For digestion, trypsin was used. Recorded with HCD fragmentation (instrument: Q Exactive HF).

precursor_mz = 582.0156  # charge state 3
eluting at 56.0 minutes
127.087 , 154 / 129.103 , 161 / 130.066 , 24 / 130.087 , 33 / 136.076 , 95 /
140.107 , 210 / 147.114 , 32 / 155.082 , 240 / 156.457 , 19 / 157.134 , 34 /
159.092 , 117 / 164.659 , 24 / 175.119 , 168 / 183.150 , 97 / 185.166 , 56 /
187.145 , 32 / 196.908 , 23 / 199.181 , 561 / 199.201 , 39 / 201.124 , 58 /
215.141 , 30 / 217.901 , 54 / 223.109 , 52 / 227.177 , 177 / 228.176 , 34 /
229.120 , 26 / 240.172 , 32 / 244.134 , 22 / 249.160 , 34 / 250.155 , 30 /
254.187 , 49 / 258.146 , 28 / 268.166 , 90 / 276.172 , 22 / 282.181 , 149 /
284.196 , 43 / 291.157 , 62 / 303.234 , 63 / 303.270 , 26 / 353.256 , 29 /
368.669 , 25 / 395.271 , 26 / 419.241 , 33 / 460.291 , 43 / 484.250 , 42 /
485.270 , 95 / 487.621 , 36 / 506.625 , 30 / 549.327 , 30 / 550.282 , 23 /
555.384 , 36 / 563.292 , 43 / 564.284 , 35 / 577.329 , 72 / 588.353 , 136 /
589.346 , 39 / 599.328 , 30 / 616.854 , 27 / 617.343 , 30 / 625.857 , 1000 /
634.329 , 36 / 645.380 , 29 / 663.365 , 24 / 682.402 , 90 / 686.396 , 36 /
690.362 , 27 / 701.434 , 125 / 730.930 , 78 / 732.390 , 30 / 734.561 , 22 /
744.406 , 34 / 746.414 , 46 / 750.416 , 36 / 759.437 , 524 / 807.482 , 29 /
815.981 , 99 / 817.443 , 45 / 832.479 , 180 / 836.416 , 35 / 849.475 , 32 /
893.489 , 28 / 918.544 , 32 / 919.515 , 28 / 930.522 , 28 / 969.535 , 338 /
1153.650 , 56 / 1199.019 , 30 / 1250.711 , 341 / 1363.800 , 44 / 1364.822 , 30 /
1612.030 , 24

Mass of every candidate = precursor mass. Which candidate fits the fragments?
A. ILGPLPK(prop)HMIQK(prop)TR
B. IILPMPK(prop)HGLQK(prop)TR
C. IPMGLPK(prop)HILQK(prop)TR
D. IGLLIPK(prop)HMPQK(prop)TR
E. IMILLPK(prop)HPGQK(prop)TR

A, which is ILGPLPK(prop)HMIQK(prop)TR. b and y ions that find a matching peak: 19 for A, 8 for B, 7 for C, 7 for D and 6 for E.

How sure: very likely, 90%
Peak assignments: [(127.087, "internal GP-CO"), (155.082, "internal GP"), (175.119, "y1+"), (199.181, "a2+"), (227.177, "b2+"), (254.187, "internal PK(prop)-CO"), (268.166, "internal LGP"), (276.172, "y2+"), (282.181, "internal PK(prop)"), (284.196, "b3+"), (419.241, "internal PK(prop)H"), (460.291, "y3+"), (485.270, "y7++"), (487.621, "y11+++"), (506.625, "y12+++"), (550.282, "internal PK(prop)HM"), (577.329, "y8++"), (588.353, "y4+"), (616.854, "y9-H2O++"), (617.343, "y9-NH3++"), (625.857, "y9++"), (663.365, "internal PK(prop)HMI"), (682.402, "y10++"), (701.434, "y5+"), (730.930, "y11++"), (759.437, "y12++"), (815.981, "y13++"), (832.479, "y6+"), (969.535, "y7+"), (1153.650, "y8+"), (1250.711, "y9+"), (1363.800, "y10+")]